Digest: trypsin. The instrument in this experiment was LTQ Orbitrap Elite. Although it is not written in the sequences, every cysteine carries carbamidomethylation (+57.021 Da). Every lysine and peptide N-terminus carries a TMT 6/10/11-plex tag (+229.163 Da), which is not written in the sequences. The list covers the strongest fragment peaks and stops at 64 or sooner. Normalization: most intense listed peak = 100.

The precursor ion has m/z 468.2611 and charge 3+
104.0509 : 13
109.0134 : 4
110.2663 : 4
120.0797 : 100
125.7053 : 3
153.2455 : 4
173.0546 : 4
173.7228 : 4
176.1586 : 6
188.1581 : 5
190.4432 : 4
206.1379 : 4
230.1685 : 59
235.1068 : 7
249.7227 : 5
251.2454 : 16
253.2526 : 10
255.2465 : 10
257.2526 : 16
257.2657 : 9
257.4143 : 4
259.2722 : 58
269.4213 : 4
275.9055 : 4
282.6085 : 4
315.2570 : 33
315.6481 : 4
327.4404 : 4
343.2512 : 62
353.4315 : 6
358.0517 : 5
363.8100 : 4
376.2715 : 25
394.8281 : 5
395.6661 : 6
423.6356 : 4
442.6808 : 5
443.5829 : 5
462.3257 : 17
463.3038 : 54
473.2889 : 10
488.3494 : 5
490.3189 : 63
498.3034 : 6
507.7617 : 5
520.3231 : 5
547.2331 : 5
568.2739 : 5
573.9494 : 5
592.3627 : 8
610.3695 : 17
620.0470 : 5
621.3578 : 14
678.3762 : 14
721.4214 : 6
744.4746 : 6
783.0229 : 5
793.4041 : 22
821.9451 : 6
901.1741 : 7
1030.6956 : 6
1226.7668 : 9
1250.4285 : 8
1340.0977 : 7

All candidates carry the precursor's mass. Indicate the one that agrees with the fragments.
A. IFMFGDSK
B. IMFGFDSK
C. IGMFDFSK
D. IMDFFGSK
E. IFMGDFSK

Answer: E

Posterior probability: 99%
Identified fragments: {"y1": 376.2715, "y2": 463.3038, "y3": 610.3695, "b1": 343.2512, "b2": 490.3189, "b3": 621.3578, "b4": 678.3762, "b5": 793.4041, "y3-H2O": 592.3627, "a1": 315.2570, "a2": 462.3257, "internal GD": 173.0546, "internal FS": 235.1068, "immonium M": 104.0509, "immonium F": 120.0797, "tag ion": 230.1685}